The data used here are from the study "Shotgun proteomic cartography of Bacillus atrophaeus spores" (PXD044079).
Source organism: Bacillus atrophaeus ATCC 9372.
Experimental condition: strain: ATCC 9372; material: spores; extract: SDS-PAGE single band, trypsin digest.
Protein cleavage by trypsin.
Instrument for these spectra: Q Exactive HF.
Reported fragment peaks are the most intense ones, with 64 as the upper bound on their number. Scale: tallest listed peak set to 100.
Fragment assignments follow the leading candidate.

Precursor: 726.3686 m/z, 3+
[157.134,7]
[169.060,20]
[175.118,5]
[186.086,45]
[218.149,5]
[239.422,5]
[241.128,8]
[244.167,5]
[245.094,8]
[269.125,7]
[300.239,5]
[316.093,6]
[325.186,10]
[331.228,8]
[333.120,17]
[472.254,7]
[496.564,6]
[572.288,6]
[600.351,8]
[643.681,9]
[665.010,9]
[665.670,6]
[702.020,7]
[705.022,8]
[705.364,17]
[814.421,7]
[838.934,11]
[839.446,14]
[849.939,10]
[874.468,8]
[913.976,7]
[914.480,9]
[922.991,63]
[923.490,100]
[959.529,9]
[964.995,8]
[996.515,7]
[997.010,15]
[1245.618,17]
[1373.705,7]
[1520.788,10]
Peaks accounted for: y2 at 218.15, y3 at 331.23, y8 at 959.53, y11 at 1245.62, y12 at 1373.71, y13 at 1520.79, y15²⁺ at 838.93, y16²⁺ at 874.47, y17²⁺ at 922.99, y18²⁺ at 996.52, b2 at 186.09, b3 at 333.12, y5-NH3 at 572.29, y7-NH3 at 814.42, y17-H2O²⁺ at 913.98, y17-NH3²⁺ at 914.48, b2-NH3 at 169.06, b3-CH4SO at 269.13, b3-NH3 at 316.09, internal M[Oxidation]P at 245.09, internal PAGV at 325.19, internal PAGVF at 472.25, internal PAGVFK at 600.35, y17²⁺+i at 923.49, y18²⁺+i at 997.01
Peptide candidates:
1. GQM[Oxidation]PAGVFKGNDKELEELAK	0.99
Mods: oxidation on M3; Calculated mass: 2176.0834 Da; Precursor mass error: +0.3 ppm; Cleavages seen: 10 of 19; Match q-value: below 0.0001; Source protein: Menaquinol:cytochrome c reductase cytochrome c subunit (BATR1942_09140, A0ABM5LYE8); Taxon: Bacillus atrophaeus; Precursor neutral mass: 2176.084 Da; Order not fixed by the main ion series: G1-Q2, G6-V7, G10-D12, K13-E17, A19-K20